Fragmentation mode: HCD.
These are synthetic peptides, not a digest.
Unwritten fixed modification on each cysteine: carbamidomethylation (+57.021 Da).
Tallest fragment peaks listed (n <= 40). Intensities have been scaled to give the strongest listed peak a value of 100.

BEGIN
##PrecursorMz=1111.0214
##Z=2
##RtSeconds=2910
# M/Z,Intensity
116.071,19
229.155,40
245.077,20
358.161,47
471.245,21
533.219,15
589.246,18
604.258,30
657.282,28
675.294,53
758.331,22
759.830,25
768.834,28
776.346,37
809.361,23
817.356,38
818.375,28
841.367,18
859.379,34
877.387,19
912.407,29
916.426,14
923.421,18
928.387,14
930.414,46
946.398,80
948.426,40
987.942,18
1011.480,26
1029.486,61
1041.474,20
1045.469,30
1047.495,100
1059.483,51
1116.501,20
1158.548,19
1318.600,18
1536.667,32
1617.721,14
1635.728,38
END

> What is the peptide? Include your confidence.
{"TSSEQAATTAVGSDTEVLDELP": "99%"}

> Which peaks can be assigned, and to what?
y1 (116.071) | y2 (229.155) | int. DE (245.077) | int. LDE (358.161) | int. LDEL (471.245) | b5 (533.219) | b6 (604.258) | b7-H2O (657.282) | b7 (675.294) | b8-H2O (758.331) | b8 (776.346) | b9-H2O (859.379) | b9 (877.387) | b10-H2O (930.414) | b10 (948.426) | b11-H2O (1029.486) | b11 (1047.495) | b16 (1536.667) | b17-H2O (1617.721) | b17 (1635.728)

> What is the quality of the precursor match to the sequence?
Computed m/z 1111.0213, giving +0.1 ppm error.